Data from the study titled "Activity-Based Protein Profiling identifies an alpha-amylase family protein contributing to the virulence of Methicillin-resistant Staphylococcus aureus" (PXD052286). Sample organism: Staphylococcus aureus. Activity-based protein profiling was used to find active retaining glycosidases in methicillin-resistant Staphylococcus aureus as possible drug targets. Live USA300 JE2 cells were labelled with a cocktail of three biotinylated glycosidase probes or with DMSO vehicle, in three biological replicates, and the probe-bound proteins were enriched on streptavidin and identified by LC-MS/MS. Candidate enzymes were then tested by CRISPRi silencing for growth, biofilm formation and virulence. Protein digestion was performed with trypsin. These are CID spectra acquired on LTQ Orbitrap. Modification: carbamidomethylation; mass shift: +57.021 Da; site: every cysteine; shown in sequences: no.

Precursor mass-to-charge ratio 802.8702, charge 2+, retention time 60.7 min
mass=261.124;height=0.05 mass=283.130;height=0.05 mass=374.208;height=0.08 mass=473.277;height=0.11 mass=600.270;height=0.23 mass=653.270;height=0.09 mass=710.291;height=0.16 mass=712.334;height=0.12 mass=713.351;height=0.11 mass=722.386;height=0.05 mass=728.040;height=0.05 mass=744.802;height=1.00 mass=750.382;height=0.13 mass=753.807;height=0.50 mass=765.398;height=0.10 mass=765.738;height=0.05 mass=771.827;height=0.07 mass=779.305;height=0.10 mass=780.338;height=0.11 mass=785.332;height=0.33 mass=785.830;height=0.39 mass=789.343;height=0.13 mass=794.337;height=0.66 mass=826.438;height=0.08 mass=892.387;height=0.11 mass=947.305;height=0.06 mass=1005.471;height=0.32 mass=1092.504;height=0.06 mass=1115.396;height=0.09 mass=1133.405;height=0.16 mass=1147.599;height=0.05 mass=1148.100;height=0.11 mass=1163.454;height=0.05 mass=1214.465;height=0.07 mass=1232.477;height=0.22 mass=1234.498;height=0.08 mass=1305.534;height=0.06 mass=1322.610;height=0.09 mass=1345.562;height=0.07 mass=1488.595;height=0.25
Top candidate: INDCFELLSMVTY
Confidence in the match: 0.90
Monoisotopic mass: 1603.7262 Da
Error: -0.2 ppm
Explained intensity: 17%
Bond coverage: 5 of 12
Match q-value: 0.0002
Precursor neutral mass: 1603.726 Da
Order not fixed by the main ion series: I1-E6, M10-V11, T12-Y13
What each peak is: 1005.471 (b8); 600.270 (y5); 713.351 (y6); 892.387 (b7); 779.305 (b6); 1322.610 (b11); 826.438 (y7); 1092.504 (b9); 283.130 (y2)